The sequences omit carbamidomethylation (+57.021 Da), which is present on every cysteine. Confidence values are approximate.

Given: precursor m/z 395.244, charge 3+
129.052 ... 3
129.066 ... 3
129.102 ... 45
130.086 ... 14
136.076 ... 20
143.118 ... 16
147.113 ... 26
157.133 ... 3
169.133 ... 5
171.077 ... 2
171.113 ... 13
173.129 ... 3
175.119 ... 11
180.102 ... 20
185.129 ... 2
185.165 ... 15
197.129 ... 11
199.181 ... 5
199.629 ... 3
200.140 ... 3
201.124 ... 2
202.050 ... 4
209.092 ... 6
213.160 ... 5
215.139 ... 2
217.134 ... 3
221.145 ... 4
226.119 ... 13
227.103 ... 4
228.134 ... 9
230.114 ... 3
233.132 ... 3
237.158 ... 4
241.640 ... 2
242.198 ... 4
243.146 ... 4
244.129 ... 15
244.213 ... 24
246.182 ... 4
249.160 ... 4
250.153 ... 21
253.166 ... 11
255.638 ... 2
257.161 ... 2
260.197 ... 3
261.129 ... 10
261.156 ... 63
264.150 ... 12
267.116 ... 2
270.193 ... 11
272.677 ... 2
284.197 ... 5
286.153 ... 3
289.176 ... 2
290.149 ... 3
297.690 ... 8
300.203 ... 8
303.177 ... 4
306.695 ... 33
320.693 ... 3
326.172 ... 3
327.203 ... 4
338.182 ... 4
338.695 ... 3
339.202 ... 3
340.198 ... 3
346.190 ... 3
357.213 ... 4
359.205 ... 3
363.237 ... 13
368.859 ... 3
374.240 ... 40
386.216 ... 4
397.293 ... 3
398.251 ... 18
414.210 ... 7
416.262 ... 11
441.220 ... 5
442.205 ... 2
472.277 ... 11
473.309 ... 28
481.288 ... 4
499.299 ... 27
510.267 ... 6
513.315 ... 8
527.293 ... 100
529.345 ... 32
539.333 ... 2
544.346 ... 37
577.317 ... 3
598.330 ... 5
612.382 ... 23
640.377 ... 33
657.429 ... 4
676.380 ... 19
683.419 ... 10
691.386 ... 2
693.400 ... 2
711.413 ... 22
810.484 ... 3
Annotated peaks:
147.113 → y1
261.156 → y2
374.240 → y3
473.309 → y4
237.158 → y4^2
544.346 → y5
272.677 → y5^2
657.429 → y6
270.193 → b2
398.251 → b3
199.629 → b3^2
527.293 → b4
264.150 → b4^2
640.377 → b5
320.693 → b5^2
711.413 → b6
810.484 → b7
129.102 → y1-18
130.086 → y1-17
243.146 → y2-18
244.129 → y2-17
357.213 → y3-17
253.166 → b2-17
510.267 → b4-17
255.638 → b4-17^2
693.400 → b6-18
242.198 → a2
499.299 → a4
612.382 → a5
683.419 → a6
143.118 → int. AV-28
157.133 → int. LA-28
171.113 → int. AV
185.129 → int. LA
185.165 → int. VI-28
200.140 → int. IN-28
213.160 → int. VI
228.134 → int. IN
284.197 → int. LAV
327.203 → int. VIN
414.210 → int. RQE
Matches:
1. IRQELAVINK [firm, 99%]
Chemical formula: C52H94N16O15
Calculated mass: 1182.7085 Da
Matched intensity: 62%
Bond coverage: 8 of 9
Protein: 26S protease regulatory subunit, putative (EHI_053020, C4M3C0)
Protein positions: 46-55
Taxon: Entamoeba histolytica
Neutral mass: 1182.710 Da

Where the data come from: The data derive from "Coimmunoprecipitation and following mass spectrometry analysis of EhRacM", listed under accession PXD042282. Organism(s): Entamoeba histolytica HM-1:IMSS. The study asks which proteins bind the Rho small GTPase EhRacM, a negative regulator of macropinocytosis in Entamoeba histolytica. HA-tagged EhRacM and an empty HA vector (mock) were expressed in trophozoites, crosslinked, and immunoprecipitated with anti-HA. Three independent co-IP pairs were analysed by shotgun proteomics. The sample: strain: HM-1:IMSS; material: trophozoites; genotype: HA-EhRacM overexpression; treatment: DSP crosslinking; medium: BIS medium; extract: anti-HA co-immunoprecipitation eluate. Cleaved with trypsin. The mass spectrometer used for acquisition was Orbitrap Fusion Lumos.